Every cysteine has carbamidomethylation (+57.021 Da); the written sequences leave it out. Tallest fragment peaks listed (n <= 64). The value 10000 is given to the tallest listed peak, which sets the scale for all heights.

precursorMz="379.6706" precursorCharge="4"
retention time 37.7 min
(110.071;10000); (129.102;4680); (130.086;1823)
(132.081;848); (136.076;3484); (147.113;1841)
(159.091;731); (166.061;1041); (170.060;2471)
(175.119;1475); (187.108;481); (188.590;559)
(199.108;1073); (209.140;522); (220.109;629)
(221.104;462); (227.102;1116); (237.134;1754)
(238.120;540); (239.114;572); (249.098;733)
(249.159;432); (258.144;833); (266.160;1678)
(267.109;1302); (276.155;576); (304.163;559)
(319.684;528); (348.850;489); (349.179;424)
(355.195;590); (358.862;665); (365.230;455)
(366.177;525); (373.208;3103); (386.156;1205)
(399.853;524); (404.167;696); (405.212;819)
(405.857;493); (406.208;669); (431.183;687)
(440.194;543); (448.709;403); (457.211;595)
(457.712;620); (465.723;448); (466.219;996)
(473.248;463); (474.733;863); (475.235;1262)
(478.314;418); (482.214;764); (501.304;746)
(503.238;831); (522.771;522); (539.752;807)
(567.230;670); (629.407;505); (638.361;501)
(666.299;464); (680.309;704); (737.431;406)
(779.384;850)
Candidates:
* AGGDHTCRDELER - 90%
PTMs: only the fixed ones
Elemental formula: C58H94N22O24S
Monoisotopic mass: 1514.6532 Da
Protein: Kinesin-like protein KIF16B (Kif16b, B1AVY7)
Residues: 808-820
Neutral mass: 1514.653 Da
Residues the ladder does not order: G2-D4, T6-L11
Peak annotations: y1 = 175.12; y2 = 304.16; y8²⁺ = 539.75; y9³⁺ = 405.86; y12³⁺ = 482.21; immonium H = 110.07
Looks chimeric with: VHEHYLVHKPEK (4+, m/z 379.71): y1 = 147.11; b2 = 237.13; y2 = 276.16; b3 = 366.18; y3 = 373.21; y4 = 501.30; b4 = 503.24; y5 = 638.36; b5 = 666.30; y6 = 737.43; b6 = 779.38

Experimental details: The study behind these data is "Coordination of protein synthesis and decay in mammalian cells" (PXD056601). Species of origin: Mus musculus. Digestion enzyme: trypsin. Fragmentation by HCD; spectra measured on Orbitrap Exploris 480.